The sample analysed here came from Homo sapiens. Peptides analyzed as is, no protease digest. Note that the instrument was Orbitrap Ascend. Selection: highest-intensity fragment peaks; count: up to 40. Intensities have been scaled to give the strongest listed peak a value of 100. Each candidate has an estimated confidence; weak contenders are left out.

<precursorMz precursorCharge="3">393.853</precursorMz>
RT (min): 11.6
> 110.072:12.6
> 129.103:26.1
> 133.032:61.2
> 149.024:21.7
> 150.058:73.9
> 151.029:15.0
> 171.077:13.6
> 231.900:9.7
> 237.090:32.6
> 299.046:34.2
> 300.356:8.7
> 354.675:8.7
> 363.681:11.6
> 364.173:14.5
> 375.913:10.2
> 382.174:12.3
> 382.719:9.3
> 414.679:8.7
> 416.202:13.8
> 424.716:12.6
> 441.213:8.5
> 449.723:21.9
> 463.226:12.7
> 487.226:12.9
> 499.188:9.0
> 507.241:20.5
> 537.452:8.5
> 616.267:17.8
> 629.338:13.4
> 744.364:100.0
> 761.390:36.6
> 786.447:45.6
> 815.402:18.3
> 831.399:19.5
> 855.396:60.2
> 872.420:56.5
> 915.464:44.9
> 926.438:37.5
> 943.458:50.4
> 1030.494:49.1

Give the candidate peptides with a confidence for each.
1. KERNTDQASM 0.99

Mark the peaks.
150.058 y1+; 237.090 y2+; 363.681 b6-H2O++; 364.173 b6-NH3++; 463.226 b8-H2O++; 487.226 int RNTD; 507.241 b9-NH3++; 629.338 b5+; 744.364 b6+; 855.396 b7-NH3+; 872.420 b7+; 915.464 a8+; 926.438 b8-NH3+; 943.458 b8+; 1030.494 b9+